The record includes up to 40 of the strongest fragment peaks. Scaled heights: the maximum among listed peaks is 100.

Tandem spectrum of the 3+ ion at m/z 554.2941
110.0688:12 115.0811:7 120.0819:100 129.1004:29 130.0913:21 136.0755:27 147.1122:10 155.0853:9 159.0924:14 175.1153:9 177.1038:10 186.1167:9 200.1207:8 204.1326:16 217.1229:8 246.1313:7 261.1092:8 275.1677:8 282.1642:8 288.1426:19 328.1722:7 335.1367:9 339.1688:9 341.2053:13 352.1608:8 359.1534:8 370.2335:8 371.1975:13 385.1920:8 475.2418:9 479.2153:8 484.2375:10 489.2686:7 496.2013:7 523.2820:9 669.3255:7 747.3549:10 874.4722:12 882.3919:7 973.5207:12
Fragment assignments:
120.08 → imm F
129.10 → y1-H2O+
147.11 → y1+
159.09 → imm W
177.10 → a2+
204.13 → y2+
275.17 → y3+
359.15 → internal KDD
385.19 → b4-H2O+
874.47 → y9+
973.52 → y10+
First choice: FGPTWVVKDDGLAAGK [high, 90%]
Elemental formula: C77H117N19O22; Calculated monoisotopic mass: 1659.8621 Da; Protein: Phosphoribosylamine--glycine ligase (purD, Q8NMH3); Protein positions: 140-155; Observed mass: 1659.860 Da; Order not fixed by the main ion series: F1-V6, K8-A13

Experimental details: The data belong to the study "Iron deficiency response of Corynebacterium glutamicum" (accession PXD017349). The biological material was derived from Corynebacterium glutamicum ATCC 13032. The sample: strain: ATCC 13032; genotype: wild type; material: cells; medium: glucose minimal medium; time: late exponential phase; treatment: regular iron; dose: 36 µM iron. Digestion was done with trypsin. The instrument used was TripleTOF 6600.